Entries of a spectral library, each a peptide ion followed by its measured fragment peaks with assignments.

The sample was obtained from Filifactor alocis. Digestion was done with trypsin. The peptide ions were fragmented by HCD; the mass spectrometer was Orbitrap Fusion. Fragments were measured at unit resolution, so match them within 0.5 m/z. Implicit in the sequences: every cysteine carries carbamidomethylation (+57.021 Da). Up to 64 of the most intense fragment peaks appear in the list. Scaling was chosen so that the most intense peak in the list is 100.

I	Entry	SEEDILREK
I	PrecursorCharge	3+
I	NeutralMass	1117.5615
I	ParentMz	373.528
mz=147.01 | intensity=8 | assignment=y1
mz=154.06 | intensity=6
mz=157.10 | intensity=5
mz=159.05 | intensity=5
mz=171.11 | intensity=15
mz=172.05 | intensity=4
mz=182.15 | intensity=9
mz=183.15 | intensity=15
mz=187.15 | intensity=8
mz=189.02 | intensity=35 | assignment=a2
mz=190.11 | intensity=5
mz=195.01 | intensity=5
mz=197.04 | intensity=5
mz=199.12 | intensity=9 | assignment=b2-H2O
mz=200.16 | intensity=9
mz=201.10 | intensity=16
mz=210.19 | intensity=5
mz=217.00 | intensity=10 | assignment=b2
mz=225.05 | intensity=10
mz=227.02 | intensity=6
mz=228.18 | intensity=6
mz=229.19 | intensity=5
mz=231.20 | intensity=5 | assignment=b4 2+
mz=240.29 | intensity=5
mz=241.01 | intensity=7
mz=245.00 | intensity=6
mz=253.11 | intensity=5
mz=254.54 | intensity=5
mz=268.93 | intensity=9
mz=270.95 | intensity=8
mz=273.15 | intensity=5 | assignment=y4 2+
mz=284.96 | intensity=26
mz=285.97 | intensity=25
mz=286.98 | intensity=100
mz=288.00 | intensity=26
mz=304.13 | intensity=8
mz=329.73 | intensity=12 | assignment=y5 2+
mz=341.08 | intensity=6
mz=354.98 | intensity=37
mz=356.05 | intensity=17
mz=357.00 | intensity=79
mz=357.97 | intensity=30
mz=387.29 | intensity=9 | assignment=y6 2+
mz=417.21 | intensity=8
mz=418.23 | intensity=6
mz=432.19 | intensity=23 | assignment=y3
mz=433.32 | intensity=8 | assignment=y3 M+1
mz=442.97 | intensity=24
mz=451.94 | intensity=8 | assignment=y7 2+
mz=492.40 | intensity=8
mz=527.40 | intensity=6
mz=528.27 | intensity=9 | assignment=y4-NH3
mz=530.33 | intensity=5
mz=531.32 | intensity=5
mz=532.24 | intensity=7
mz=545.31 | intensity=35 | assignment=y4
mz=546.34 | intensity=13 | assignment=y4 M+1
mz=627.34 | intensity=5
mz=658.42 | intensity=12 | assignment=y5
mz=660.30 | intensity=10
mz=756.33 | intensity=6
mz=759.34 | intensity=9
mz=773.40 | intensity=11 | assignment=y6
mz=774.29 | intensity=9
Confidence: 99%

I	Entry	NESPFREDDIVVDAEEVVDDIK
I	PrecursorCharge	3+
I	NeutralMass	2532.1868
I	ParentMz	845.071
mz=146.99 | intensity=16 | assignment=y1
mz=158.99 | intensity=24
mz=169.01 | intensity=16
mz=198.99 | intensity=27
mz=225.82 | intensity=23
mz=226.93 | intensity=25 | assignment=b2-NH3
mz=230.14 | intensity=23
mz=243.07 | intensity=20 | assignment=y2-NH3
mz=243.98 | intensity=24 | assignment=b2
mz=247.15 | intensity=16
mz=260.10 | intensity=17 | assignment=y2
mz=277.93 | intensity=16
mz=488.35 | intensity=18 | assignment=b8 2+
mz=490.23 | intensity=30 | assignment=y4
mz=528.36 | intensity=18
mz=545.92 | intensity=27 | assignment=b9 2+
mz=559.25 | intensity=24
mz=580.58 | intensity=18
mz=588.39 | intensity=34
mz=599.33 | intensity=16
mz=602.33 | intensity=28 | assignment=b10 2+
mz=617.10 | intensity=16
mz=636.17 | intensity=47
mz=639.06 | intensity=21
mz=643.20 | intensity=16
mz=649.15 | intensity=25
mz=651.85 | intensity=38 | assignment=b11 2+
mz=652.64 | intensity=20
mz=688.29 | intensity=30 | assignment=y6
mz=726.79 | intensity=30
mz=731.06 | intensity=18
mz=749.35 | intensity=16
mz=792.46 | intensity=33
mz=803.43 | intensity=28
mz=817.33 | intensity=28 | assignment=y7
mz=818.50 | intensity=17 | assignment=y7 M+1
mz=825.22 | intensity=34
mz=839.37 | intensity=19 | assignment=prec-H2O 3+
mz=847.30 | intensity=31
mz=849.19 | intensity=19
mz=852.38 | intensity=22
mz=861.02 | intensity=19
mz=873.53 | intensity=19
mz=878.85 | intensity=16
mz=886.93 | intensity=16
mz=905.71 | intensity=18
mz=906.42 | intensity=52
mz=946.48 | intensity=32 | assignment=y8
mz=947.41 | intensity=17 | assignment=y8 M+1
mz=976.25 | intensity=19
mz=1002.75 | intensity=23
mz=1017.50 | intensity=70 | assignment=y9
mz=1047.48 | intensity=24
mz=1073.83 | intensity=17
mz=1090.34 | intensity=78 | assignment=b9
mz=1132.39 | intensity=100 | assignment=y10
mz=1133.54 | intensity=26 | assignment=y10 M+1
mz=1145.84 | intensity=35 | assignment=y20 2+
mz=1203.40 | intensity=77 | assignment=b10
mz=1204.42 | intensity=29 | assignment=b10 M+1
mz=1231.57 | intensity=47 | assignment=y11
mz=1232.41 | intensity=22 | assignment=y11 M+1
mz=1302.47 | intensity=33 | assignment=b11
mz=1303.47 | intensity=41
Confidence: 99%

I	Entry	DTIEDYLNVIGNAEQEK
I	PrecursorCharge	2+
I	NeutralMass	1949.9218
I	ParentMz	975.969
mz=187.07 | intensity=9
mz=216.69 | intensity=10
mz=244.10 | intensity=14
mz=279.00 | intensity=9
mz=284.14 | intensity=9
mz=312.11 | intensity=33 | assignment=b3-H2O
mz=313.02 | intensity=13
mz=327.97 | intensity=12
mz=330.27 | intensity=15 | assignment=b3
mz=355.25 | intensity=9
mz=392.32 | intensity=10
mz=510.31 | intensity=10
mz=527.38 | intensity=13
mz=533.14 | intensity=13 | assignment=y4
mz=556.38 | intensity=12
mz=574.15 | intensity=16 | assignment=b5
mz=575.12 | intensity=13
mz=577.36 | intensity=10
mz=590.30 | intensity=9
mz=604.33 | intensity=18 | assignment=y5
mz=605.21 | intensity=14
mz=642.32 | intensity=9
mz=718.27 | intensity=18 | assignment=y6
mz=719.32 | intensity=20 | assignment=b6-H2O
mz=720.35 | intensity=14
mz=722.17 | intensity=11
mz=731.27 | intensity=9
mz=737.26 | intensity=13 | assignment=b6
mz=775.28 | intensity=100 | assignment=y7
mz=776.20 | intensity=35 | assignment=y7 M+1
mz=777.28 | intensity=10
mz=804.31 | intensity=9
mz=819.40 | intensity=11
mz=832.36 | intensity=9 | assignment=b7-H2O
mz=847.33 | intensity=12
mz=850.10 | intensity=15 | assignment=b7
mz=888.36 | intensity=97 | assignment=y8
mz=889.33 | intensity=54 | assignment=y8 M+1
mz=890.11 | intensity=9
mz=908.32 | intensity=17
mz=947.23 | intensity=15 | assignment=b8-NH3
mz=964.40 | intensity=11 | assignment=b8
mz=966.65 | intensity=14
mz=969.37 | intensity=12 | assignment=y9-H2O
mz=987.34 | intensity=33 | assignment=y9
mz=988.50 | intensity=15 | assignment=y9 M+1
mz=1045.25 | intensity=9
mz=1055.43 | intensity=11
mz=1063.35 | intensity=26 | assignment=b9
mz=1064.35 | intensity=13 | assignment=b9 M+1
mz=1068.09 | intensity=15
mz=1084.48 | intensity=11 | assignment=y10-NH3
mz=1101.44 | intensity=50 | assignment=y10
mz=1102.45 | intensity=39 | assignment=y10 M+1
mz=1103.39 | intensity=17
mz=1197.52 | intensity=17 | assignment=y11-NH3
mz=1198.46 | intensity=11 | assignment=y11-NH3 M+1
mz=1214.49 | intensity=26 | assignment=y11
mz=1215.52 | intensity=18
mz=1326.51 | intensity=14
mz=1327.62 | intensity=11
mz=1377.60 | intensity=13 | assignment=y12
mz=1424.62 | intensity=9
mz=1493.67 | intensity=16
Confidence: 99%

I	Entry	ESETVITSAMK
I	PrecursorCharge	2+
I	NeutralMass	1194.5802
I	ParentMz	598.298
mz=147.01 | intensity=6 | assignment=y1
mz=171.09 | intensity=7
mz=173.15 | intensity=4
mz=181.05 | intensity=5
mz=185.16 | intensity=6
mz=189.15 | intensity=9 | assignment=a2
mz=195.05 | intensity=3
mz=199.01 | intensity=19 | assignment=b2-H2O
mz=201.22 | intensity=3
mz=213.09 | intensity=11
mz=217.12 | intensity=9 | assignment=b2
mz=231.09 | intensity=7
mz=242.06 | intensity=3
mz=259.10 | intensity=4
mz=260.00 | intensity=4
mz=278.14 | intensity=7 | assignment=y2
mz=300.07 | intensity=4
mz=310.11 | intensity=6
mz=312.22 | intensity=3
mz=328.01 | intensity=11 | assignment=b3-H2O
mz=329.03 | intensity=3
mz=346.14 | intensity=5 | assignment=b3
mz=349.04 | intensity=5 | assignment=y3
mz=373.15 | intensity=4
mz=385.08 | intensity=3
mz=388.17 | intensity=3
mz=388.89 | intensity=3
mz=391.09 | intensity=3
mz=393.10 | intensity=9
mz=401.12 | intensity=5
mz=410.40 | intensity=3
mz=411.12 | intensity=46
mz=412.11 | intensity=4
mz=428.28 | intensity=4
mz=429.16 | intensity=26 | assignment=b4-H2O
mz=430.13 | intensity=4
mz=436.23 | intensity=17 | assignment=y4
mz=437.22 | intensity=5 | assignment=y4 M+1
mz=472.10 | intensity=3
mz=482.21 | intensity=10
mz=483.12 | intensity=5
mz=500.17 | intensity=5
mz=504.37 | intensity=4
mz=510.16 | intensity=20
mz=511.16 | intensity=9
mz=524.72 | intensity=6
mz=528.15 | intensity=7 | assignment=b5-H2O
mz=537.17 | intensity=53 | assignment=y5
mz=538.27 | intensity=14 | assignment=y5 M+1
mz=581.19 | intensity=3
mz=649.46 | intensity=3
mz=650.29 | intensity=100 | assignment=y6
mz=651.33 | intensity=29 | assignment=y6 M+1
mz=749.35 | intensity=39 | assignment=y7
mz=750.32 | intensity=10 | assignment=y7 M+1
mz=850.37 | intensity=35 | assignment=y8
mz=851.35 | intensity=11 | assignment=y8 M+1
mz=875.24 | intensity=3
mz=961.26 | intensity=4
mz=979.43 | intensity=15 | assignment=y9
mz=980.36 | intensity=9 | assignment=y9 M+1
mz=995.32 | intensity=4
mz=1066.43 | intensity=4 | assignment=y10
mz=1067.35 | intensity=3 | assignment=y10 M+1
Confidence: 99%